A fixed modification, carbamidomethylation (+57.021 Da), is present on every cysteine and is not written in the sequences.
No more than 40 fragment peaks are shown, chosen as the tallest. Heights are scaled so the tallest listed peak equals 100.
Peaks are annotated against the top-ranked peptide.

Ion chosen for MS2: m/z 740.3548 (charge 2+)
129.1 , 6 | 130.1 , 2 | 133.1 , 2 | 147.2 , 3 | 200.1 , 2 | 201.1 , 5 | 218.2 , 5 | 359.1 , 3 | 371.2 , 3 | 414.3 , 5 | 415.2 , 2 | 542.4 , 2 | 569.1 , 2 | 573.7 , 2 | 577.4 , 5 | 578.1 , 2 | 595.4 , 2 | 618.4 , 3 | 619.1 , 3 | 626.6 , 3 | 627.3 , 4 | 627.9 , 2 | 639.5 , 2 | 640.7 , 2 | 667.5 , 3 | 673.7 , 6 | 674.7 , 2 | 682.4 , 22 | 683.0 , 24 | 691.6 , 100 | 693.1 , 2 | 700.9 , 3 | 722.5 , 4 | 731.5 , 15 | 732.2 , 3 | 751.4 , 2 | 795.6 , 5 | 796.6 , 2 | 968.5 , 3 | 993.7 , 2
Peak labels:
y1 +K 147.2
y2 +A 218.2
y4 +PV 414.3
y5 +K 542.4
y7 +PR 795.6
y1-H2O 129.1
y2-H2O 200.1
y9-H3PO4 993.7
y10-H3PO4++ 577.4
b3-H2O 371.2
b8-H3PO4 968.5
b11-H3PO4++ 618.4
p-H3PO4++ 691.6
p-H2O++ 731.5
y4 isotope 415.2
y7 isotope 796.6
Best candidate: EVCES(ph)PRKPVAK
Reliability: confident, 99%
Mods: phosphorylation on S5
Chemical formula: C59H103N18O22PS
Error: -0.1 ppm
Share of listed intensity explained: 60%
Backbone bonds with an ion: 5 of 11
From protein: Synaptotagmin-11 (SYT11, Q9BT88)
Protein's organism: Homo sapiens
Measured neutral mass: 1478.695 Da

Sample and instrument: The sample under study is from Homo sapiens. The sample: material: fresh frozen brain tissue; clinical group: normal brain. The peptides were measured on Orbitrap Fusion Lumos. Expect fragment mass errors of up to 0.5 m/z.